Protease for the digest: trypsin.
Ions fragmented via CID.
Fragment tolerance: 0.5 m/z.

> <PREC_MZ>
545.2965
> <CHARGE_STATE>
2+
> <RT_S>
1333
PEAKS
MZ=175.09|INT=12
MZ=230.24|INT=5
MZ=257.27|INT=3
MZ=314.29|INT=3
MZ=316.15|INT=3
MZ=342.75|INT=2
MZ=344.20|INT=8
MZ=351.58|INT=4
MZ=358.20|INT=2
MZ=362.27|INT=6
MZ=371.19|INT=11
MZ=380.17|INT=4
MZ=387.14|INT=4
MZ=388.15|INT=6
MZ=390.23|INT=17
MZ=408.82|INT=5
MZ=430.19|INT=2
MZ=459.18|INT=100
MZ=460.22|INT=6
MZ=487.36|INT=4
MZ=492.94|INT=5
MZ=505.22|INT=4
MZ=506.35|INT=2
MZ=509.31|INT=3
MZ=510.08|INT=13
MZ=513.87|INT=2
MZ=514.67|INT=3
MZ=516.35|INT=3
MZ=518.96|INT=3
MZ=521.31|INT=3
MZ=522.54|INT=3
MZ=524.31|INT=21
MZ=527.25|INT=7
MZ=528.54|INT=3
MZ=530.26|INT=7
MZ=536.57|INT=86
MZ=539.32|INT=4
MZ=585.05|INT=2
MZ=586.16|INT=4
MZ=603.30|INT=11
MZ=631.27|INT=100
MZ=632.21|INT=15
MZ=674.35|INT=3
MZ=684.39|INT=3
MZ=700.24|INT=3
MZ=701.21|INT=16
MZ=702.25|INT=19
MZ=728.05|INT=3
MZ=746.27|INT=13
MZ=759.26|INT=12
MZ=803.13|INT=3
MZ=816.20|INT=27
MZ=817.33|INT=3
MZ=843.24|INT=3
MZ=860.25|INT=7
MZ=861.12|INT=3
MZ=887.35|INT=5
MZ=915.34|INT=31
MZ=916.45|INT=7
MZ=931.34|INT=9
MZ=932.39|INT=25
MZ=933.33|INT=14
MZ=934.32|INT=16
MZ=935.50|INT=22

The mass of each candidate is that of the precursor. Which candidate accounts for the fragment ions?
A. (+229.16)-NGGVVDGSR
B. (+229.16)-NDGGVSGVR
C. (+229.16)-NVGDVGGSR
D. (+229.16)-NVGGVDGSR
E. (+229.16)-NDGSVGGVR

The answer is E, (+229.16)-NDGSVGGVR. Matched fragment ions of the b and y series: 5 for A, 10 for B, 4 for C, 4 for D and 14 for E.

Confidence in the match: 99%
Fragment ions: y1 at 175.09, b1 at 344.20, y4-NH3 at 371.19, y4 at 388.15, b2 at 459.18, b2 M+1 at 460.22, y5 at 487.36, precursor-H2O^2 at 536.57, b4-NH3 at 586.16, b4 at 603.30, y7 at 631.27, y7 M+1 at 632.21, b5 at 702.25, y8 at 746.27, b6 at 759.26, b7 at 816.20, b7 M+1 at 817.33, a8 at 887.35, b8 at 915.34, b8 M+1 at 916.45